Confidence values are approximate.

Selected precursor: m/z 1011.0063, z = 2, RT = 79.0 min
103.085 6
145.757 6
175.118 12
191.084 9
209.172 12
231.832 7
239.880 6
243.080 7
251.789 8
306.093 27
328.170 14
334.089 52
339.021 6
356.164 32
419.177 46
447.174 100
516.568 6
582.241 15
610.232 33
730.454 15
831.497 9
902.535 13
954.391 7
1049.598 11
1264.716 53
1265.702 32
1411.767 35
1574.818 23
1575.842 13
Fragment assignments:
175.118: y1
306.093: a2
334.089: b2
419.177: a3
447.174: b3
582.241: a4
610.232: b4
730.454: y6
831.497: y7
902.535: y8
954.391: b8-H2O
1049.598: y9
1264.716: y12
1411.767: y13
1574.818: y14
Proposed sequence: [Acetyl]-MC[Carbamidomethyl]LYFGSAFATPFLVVR, probable, 90%
Molecular formula: C96H141N21O23S2; Calculated mass: 2019.9951 Da; Precursor error: +1.5 ppm; Matched intensity: 73%; Bond coverage: 9 of 16; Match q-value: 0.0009; Protein: Cytochrome c oxidase subunit 7C, mitochondrial (COX7C, P15954); Precursor neutral mass: 2019.998 Da; Residues the ladder does not order: M1-C2, G6-A8, P12-V16

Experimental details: Species of origin: Homo sapiens. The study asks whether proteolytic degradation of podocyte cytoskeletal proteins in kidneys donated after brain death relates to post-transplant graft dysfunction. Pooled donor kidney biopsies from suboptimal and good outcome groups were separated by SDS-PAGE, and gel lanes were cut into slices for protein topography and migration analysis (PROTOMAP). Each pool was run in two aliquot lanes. Sample conditions: run type: fraction series; material: kidney cortex biopsy, pooled; fraction: gel slice 24. Protein cleavage by trypsin. Spectrometer: Q Exactive HF.